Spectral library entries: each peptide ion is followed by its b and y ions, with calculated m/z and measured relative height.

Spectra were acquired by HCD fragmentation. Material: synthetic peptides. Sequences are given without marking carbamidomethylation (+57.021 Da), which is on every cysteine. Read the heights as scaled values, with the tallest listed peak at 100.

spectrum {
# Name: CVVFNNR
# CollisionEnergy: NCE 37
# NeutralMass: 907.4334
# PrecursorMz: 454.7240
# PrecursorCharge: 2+
mz|abundance|Annotation
175.119|30|y1
260.106|23|b2
289.162|5|y2
359.175|3|b3
403.205|16|y3
550.273|53|y4
649.342|100|y5
748.410|11|y6
}

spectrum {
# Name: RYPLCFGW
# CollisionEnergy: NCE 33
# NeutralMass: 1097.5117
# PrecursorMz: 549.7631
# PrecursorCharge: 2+
mz|abundance|Annotation
205.097|88|y1
262.119|77|y2
265.658|4|b4^2
320.172|20|b2
345.673|5|b5^2
409.187|9|y3
417.224|2|b3
419.207|1|b6^2
447.718|1|b7^2
530.309|51|b4
569.218|3|y4
690.339|81|b5
779.354|4|y6
837.408|44|b6
894.429|100|b7
}

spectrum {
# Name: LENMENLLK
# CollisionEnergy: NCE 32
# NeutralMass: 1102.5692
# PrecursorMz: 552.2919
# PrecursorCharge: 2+
mz|abundance|Annotation
147.113|10|y1
243.134|44|b2
260.197|9|y2
357.177|14|b3
373.281|6|y3
487.324|13|y4
488.217|4|b4
616.366|20|y5
731.303|4|b6
747.407|23|y6
861.450|100|y7
990.492|36|y8
}

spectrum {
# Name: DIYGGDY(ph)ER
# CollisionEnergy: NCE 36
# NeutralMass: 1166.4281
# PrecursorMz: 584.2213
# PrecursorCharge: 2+
mz|abundance|Annotation
175.119|17|y1
229.118|15|b2
304.162|3|y2
331.613|1|y4^2
360.123|3|y5^2
388.634|1|y6^2
470.166|3|y7^2
547.191|23|y3
662.218|8|y4
719.240|34|y5
776.261|100|y6
939.324|44|y7
}

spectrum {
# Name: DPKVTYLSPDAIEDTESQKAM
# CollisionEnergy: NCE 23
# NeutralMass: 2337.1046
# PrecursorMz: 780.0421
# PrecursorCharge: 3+
mz|abundance|Annotation
150.058|82|y1
213.087|18|b2
221.095|47|y2
349.190|41|y3
409.226|12|b7^2
440.250|12|b4
452.742|18|b8^2
519.724|6|y9^2
541.298|18|b5
558.782|24|b10^2
564.281|35|y5
576.266|12|y10^2
594.301|71|b11^2
650.843|29|b12^2
693.324|24|y6
704.361|24|b6
715.364|29|b13^2
717.824|100|y13^2
761.341|35|y14^2
794.371|18|y7
817.445|71|b7
823.401|24|b15^2
887.923|12|b16^2
904.477|94|b8
909.398|47|y8
931.439|12|b17^2
995.468|29|b18^2
1038.441|71|y9
1059.516|35|b19^2
1095.034|71|b20^2
1116.557|6|b10
1151.525|18|y10
1187.594|35|b11
}

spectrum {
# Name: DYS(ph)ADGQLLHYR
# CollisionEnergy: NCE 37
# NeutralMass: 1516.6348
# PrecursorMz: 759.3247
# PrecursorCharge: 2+
mz|abundance|Annotation
175.119|41|y1
279.098|12|b2
338.182|55|y2
443.748|11|y7^2
446.096|4|b3
475.241|90|y3
501.262|4|y8^2
588.325|69|y4
701.409|61|y5
829.468|17|y6
886.489|100|y7
1001.516|81|y8
1072.553|34|y9
}

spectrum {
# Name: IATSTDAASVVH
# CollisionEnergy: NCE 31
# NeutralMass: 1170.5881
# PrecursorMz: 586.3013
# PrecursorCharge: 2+
mz|abundance|Annotation
156.077|100|y1
185.128|94|b2
255.145|36|y2
286.176|24|b3
354.214|12|y3
373.208|2|b4
400.201|5|y8^2
441.246|26|y4
443.717|2|y9^2
494.241|7|y10^2
512.283|30|y5
529.759|3|y11^2
583.320|32|y6
698.347|46|y7
731.357|4|b8
799.394|47|y8
886.427|48|y9
987.474|62|y10
1058.511|26|y11
}

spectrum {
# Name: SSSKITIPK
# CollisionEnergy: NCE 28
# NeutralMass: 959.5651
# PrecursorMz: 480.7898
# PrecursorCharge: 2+
mz|abundance|Annotation
147.113|23|y1
175.071|8|b2
244.166|100|y2
350.242|2|y6^2
357.250|3|y3
390.198|4|b4
393.758|16|y7^2
437.274|16|y8^2
458.297|7|y4
503.282|13|b5
571.381|13|y5
604.330|18|b6
717.414|44|b7
786.508|16|y7
814.467|4|b8
873.540|2|y8
}